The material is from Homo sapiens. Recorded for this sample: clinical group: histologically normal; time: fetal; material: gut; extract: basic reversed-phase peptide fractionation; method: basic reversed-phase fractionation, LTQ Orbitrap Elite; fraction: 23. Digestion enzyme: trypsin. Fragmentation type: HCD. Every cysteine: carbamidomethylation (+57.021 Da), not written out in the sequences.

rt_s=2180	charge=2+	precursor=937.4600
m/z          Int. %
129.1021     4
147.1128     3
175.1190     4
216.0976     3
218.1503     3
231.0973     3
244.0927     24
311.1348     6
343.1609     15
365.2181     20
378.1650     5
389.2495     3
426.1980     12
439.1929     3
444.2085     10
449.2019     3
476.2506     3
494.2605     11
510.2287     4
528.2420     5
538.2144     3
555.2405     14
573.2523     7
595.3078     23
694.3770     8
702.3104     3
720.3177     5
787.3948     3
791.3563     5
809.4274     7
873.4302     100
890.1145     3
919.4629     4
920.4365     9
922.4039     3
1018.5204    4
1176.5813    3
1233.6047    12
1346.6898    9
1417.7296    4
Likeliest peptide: EAQQALGSAAADATEAKNK
Match confidence: fairly confident, 90%
Elemental formula: C76H128N24O31 | Precursor error: -6.6 ppm | Share of listed intensity explained: 16% | From protein: Laminin subunit gamma-1 (LAMC1, P11047) | Residues: 1407-1425 | Species: Homo sapiens | Observed mass: 1872.905 Da | Residues whose order the peaks leave open: E1-Q4, S8-A9, A10-A16, K17-N18
Labelled peaks: 129.1021 y1-18 | 147.1128 y1 | 311.1348 b3-18 | 389.2495 y3 | 439.1929 b4-18 | 510.2287 b5-18 | 528.2420 b5 | 1018.5204 y10 | 1176.5813 y12 | 1233.6047 y13 | 1346.6898 y14 | 1417.7296 y15